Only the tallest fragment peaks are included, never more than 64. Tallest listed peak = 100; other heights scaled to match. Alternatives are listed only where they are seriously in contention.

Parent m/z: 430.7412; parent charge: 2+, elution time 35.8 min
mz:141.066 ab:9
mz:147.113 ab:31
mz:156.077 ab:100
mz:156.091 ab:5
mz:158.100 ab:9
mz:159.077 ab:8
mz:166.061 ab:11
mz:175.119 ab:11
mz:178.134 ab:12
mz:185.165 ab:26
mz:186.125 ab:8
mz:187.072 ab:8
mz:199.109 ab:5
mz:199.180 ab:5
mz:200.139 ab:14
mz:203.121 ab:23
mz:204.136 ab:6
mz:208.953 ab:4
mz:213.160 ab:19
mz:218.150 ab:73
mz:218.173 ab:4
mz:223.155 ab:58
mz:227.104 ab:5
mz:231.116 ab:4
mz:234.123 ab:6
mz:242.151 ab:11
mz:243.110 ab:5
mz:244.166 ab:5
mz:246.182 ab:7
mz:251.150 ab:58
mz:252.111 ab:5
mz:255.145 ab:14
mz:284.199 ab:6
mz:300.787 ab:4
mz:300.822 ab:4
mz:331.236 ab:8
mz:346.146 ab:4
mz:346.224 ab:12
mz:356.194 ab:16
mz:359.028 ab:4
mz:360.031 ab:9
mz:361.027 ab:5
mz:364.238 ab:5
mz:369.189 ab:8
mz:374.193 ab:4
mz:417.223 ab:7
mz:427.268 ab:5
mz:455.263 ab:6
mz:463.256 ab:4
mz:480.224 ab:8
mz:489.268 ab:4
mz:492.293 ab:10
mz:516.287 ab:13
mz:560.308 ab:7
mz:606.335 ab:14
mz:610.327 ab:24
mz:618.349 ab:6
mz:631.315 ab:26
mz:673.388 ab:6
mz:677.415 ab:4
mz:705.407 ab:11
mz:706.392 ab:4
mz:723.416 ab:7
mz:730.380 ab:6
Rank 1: HLLQNVH [very strong, 99%]
Error: +1.6 ppm
Intensity explained: 45%
Bonds covered: 6 of 6
Protein match: ERO1-like protein alpha (Ero1a, Q8R4A1)
Position in protein: 458-464
Fragment matches:
* 156.077 = y(1)
* 251.150 = b(2)
* 223.155 = a(2)
* 610.327 = y(5)
* 356.194 = int LQN
* 606.335 = b(5)
* 255.145 = y(2)
* 346.224 = b(3)-H2O
* 242.151 = int LQ
* 705.407 = b(6)
* 492.293 = b(4)
* 480.224 = y(4)-NH3
* 369.189 = y(3)
* 723.416 = y(6)
* 455.263 = int LQNV
* 364.238 = b(3)
* 243.110 = int QN
* 677.415 = a(6)
* 706.392 = y(6)-NH3

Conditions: Species of origin: Rattus norvegicus. Sample conditions: strain: Sprague-Dawley; material: liver; treatment: disulfiram; dose: 100 mg/kg body weight; medium: standard diet; time: 12 weeks. Protease used: trypsin. The measurements used Q Exactive as the mass spectrometer and HCD for fragmentation.